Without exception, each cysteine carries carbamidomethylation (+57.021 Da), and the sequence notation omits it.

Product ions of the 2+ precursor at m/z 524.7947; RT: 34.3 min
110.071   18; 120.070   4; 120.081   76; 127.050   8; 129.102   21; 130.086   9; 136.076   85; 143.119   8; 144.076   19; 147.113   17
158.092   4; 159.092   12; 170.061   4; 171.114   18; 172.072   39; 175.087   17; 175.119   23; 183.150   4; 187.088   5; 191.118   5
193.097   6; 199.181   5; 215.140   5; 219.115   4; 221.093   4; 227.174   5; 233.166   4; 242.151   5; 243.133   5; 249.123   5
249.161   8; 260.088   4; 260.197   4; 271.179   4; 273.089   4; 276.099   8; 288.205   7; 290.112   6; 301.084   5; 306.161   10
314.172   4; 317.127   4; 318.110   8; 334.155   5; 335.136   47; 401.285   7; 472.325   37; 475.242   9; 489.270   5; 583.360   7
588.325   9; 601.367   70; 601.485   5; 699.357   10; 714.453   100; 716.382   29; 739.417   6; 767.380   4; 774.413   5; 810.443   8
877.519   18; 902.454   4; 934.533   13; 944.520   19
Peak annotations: 136.08 [immonium Y] | 144.08 [a(2)] | 158.09 [y(1)-NH3] | 172.07 [b(2)] | 175.12 [y(1)] | 193.10 [int. GY-CO] | 199.18 [int. LL-CO] | 215.14 [int. LE-CO] | 221.09 [int. GY] | 227.17 [int. LL] | 243.13 [int. LE] | 271.18 [y(2)-NH3] | 288.21 [y(2)] | 314.17 [int. LEA] | 317.13 [b(3)-H2O] | 318.11 [b(3)-NH3] | 335.14 [b(3)] | 401.29 [y(3)] | 472.33 [y(4)] | 583.36 [y(5)-H2O] | 601.37 [y(5)] | 714.45 [y(6)] | 877.52 [y(7)] | 934.53 [y(8)]
Best candidate: NGYLEALLR
Match confidence: confident, 99%
Elemental formula: C47H77N13O14; Mass error: +3.4 ppm

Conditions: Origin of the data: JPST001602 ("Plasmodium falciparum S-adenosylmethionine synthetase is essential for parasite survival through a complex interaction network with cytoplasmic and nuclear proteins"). Peptides were produced with trypsin as the protease. Fragmentation mode: HCD.